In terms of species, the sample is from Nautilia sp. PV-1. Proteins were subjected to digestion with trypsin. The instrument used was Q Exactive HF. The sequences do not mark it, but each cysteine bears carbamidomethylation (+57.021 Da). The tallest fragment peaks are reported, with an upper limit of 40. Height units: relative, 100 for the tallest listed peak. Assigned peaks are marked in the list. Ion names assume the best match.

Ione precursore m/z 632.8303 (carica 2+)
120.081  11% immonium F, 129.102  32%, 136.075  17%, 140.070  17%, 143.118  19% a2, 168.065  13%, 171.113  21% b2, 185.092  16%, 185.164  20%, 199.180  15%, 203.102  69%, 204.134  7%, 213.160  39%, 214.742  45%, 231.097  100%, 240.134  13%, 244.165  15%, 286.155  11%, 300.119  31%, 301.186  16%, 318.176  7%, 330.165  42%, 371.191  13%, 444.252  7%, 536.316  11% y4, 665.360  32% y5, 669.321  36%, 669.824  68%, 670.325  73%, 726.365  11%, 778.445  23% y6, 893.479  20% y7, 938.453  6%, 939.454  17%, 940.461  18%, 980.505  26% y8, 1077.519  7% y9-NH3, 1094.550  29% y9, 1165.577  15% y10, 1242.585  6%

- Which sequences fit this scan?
  - VANSDIELFTR: 99%

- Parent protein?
  Aspartate carbamoyltransferase (pyrB, B9L8G4, Nautilia profundicola), residues 162 to 172.

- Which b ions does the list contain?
  b2.

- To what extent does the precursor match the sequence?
  m/z calculated: 632.8302. Resulting error: +0.1 ppm.